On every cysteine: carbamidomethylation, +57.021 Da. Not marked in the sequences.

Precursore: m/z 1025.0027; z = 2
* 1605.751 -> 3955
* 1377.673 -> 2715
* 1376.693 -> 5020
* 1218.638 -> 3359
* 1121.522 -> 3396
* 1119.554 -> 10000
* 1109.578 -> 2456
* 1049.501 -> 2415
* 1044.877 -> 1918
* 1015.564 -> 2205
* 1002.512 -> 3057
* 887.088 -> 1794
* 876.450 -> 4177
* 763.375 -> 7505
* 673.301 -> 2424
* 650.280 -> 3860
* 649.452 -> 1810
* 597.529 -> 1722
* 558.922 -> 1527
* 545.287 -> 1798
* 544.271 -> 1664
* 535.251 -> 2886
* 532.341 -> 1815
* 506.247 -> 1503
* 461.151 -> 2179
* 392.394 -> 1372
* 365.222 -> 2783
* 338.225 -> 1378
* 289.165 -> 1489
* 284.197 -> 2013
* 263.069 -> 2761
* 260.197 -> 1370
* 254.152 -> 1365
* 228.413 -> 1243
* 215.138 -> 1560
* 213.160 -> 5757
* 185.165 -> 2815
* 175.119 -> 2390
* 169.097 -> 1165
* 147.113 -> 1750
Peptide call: VLACGGDGTVGWILDCIDK
Match confidence: high, 99%
Modified residues: only the fixed ones | Elemental formula: C88H141N23O29S2 | Theoretical neutral mass: 2047.9707 Da | Error: +9.8 ppm | Intensity explained: 51% | From protein: Diacylglycerol kinase gamma (Dgkg, Q91WG7) | Residues: 484-502 | Species: Mus musculus | Stretches of unproven order: V1-L2, G5-D7, G8-T9, G11-W12, C16-D18
Peaks accounted for:
y1+	147.11
a2+	185.17
b2+	213.16
b3+	284.20
y4+	535.25
y5+	650.28
b7+	673.30
y6+	763.38
y7+	876.45
y9+	1119.55
y10+	1218.64
y12+	1376.69
y15+	1605.75

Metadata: Sample from Mus musculus. Conditions of this sample: material: brain tryptic digest; dose: 100 ng peptide injected. Proteins were proteolysed with trypsin. Measured on Q Exactive (HCD).